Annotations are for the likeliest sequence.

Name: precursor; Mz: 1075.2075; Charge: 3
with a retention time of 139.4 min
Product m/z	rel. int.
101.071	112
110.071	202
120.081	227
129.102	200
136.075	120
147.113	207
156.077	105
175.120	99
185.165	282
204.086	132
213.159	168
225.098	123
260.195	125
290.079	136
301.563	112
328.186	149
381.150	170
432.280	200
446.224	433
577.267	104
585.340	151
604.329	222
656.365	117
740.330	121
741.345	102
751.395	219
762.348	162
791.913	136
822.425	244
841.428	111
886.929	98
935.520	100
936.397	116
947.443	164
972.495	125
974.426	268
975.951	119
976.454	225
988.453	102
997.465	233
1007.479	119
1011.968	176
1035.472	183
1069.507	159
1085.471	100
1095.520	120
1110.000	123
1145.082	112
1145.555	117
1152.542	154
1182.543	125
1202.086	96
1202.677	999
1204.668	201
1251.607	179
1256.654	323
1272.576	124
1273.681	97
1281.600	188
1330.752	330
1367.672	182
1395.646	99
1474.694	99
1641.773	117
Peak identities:
147.11 → y1+
260.20 → y2+
432.28 → y4+
604.33 → y6+
751.40 → y7+
822.43 → y8+
935.52 → y9+
1202.68 → y12+
1330.75 → y14+
791.91 → y16++
213.16 → b2+
328.19 → b3+
936.40 → b9+
1035.47 → b10+
1182.54 → b11+
1281.60 → b12+
1395.65 → b13+
1641.77 → b15+
947.44 → b17++
975.95 → b18++
129.10 → y1-H2O+
1367.67 → y26-H2O++
185.17 → a2+
1007.48 → a10+
381.15 → internal-DHGA
110.07 → imm. H
120.08 → imm. F
976.45 → b18++ isotope
Likeliest peptide: VIDSGPN[Deamidated]DHVFVNFVDHGAPGIIAFGDATLK (prob. 0.90)
Mods: deamidation on N7 | Elemental formula: C147H219N37O45 | Bond coverage: 18 of 30 | Stretches of unproven order: V1-I2, S4-H9, F14-V15, D16-H17, P20-I22, G26-D27, A28-T29

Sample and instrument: Material from Dreissena rostriformis bugensis was analysed. The sample: material: digestive gland. The enzyme used for digestion was trypsin. The peptides were measured on Q Exactive HF-X.